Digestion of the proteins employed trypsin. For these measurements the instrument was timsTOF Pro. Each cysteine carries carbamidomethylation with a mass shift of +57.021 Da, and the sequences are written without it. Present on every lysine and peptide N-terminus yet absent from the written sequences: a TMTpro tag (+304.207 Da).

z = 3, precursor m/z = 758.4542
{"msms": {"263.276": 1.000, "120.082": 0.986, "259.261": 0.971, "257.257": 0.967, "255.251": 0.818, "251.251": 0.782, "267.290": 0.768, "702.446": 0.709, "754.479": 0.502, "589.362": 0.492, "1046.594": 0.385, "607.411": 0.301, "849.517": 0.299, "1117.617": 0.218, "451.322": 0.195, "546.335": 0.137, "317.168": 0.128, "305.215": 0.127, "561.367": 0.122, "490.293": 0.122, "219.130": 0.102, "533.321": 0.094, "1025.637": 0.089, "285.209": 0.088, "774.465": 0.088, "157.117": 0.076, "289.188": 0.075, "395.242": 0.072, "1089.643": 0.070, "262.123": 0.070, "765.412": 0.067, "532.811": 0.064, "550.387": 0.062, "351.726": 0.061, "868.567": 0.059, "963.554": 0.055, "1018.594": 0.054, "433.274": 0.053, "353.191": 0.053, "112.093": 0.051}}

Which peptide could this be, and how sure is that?
ANVIFNTALGTIFGVK (99%)

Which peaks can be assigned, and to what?
120.082 imm F, 702.446 b4, 754.479 y4, 589.362 b3, 1046.594 b7-H2O, 607.411 y3, 849.517 b5, 1117.617 b8-H2O, 451.322 y1, 305.215 whole tag, 561.367 a3, 490.293 b2, 1025.637 y7, 550.387 y2, 963.554 b6